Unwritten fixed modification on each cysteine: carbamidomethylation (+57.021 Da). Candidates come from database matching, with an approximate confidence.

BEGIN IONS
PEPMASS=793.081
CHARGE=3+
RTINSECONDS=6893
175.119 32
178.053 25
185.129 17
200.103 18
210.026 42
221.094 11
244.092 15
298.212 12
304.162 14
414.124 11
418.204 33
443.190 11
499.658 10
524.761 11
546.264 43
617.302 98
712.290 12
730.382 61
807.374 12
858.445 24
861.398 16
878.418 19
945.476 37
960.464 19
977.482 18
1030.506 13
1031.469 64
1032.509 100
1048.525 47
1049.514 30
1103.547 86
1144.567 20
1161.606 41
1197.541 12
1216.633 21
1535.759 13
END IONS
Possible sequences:
* QIGAHGGADAVALIASSQIAQNER (secure)
PTMs: none; Monoisotopic mass: 2376.2146 Da; Cleavages seen: 15 of 23; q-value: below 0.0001; Residues whose order the peaks leave open: Q1-D9
Peak annotations:
y9+: 1032.51
y5+: 617.30
y10+: 1103.55
y6+: 730.38
b12+: 1048.53
y4+: 546.26
b13+: 1161.61
y8+: 945.48
y3+: 418.20
y1+: 175.12
y7+: 858.45
y11+: 1216.63
b13-NH3+: 1144.57
b11-NH3+: 960.46
b10+: 878.42
b11+: 977.48
int AQ: 200.10
int AL: 185.13
int NE: 244.09
y2+: 304.16
b12-H2O+: 1030.51
b9+: 807.37
int ALI: 298.21
int AQNE: 443.19
b12++: 524.76

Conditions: Species in the dataset: Leishmania tarentolae and Trypanosoma cruzi cruzi. The proteins were cleaved with trypsin. The mass spectrometer used for acquisition was Q Exactive.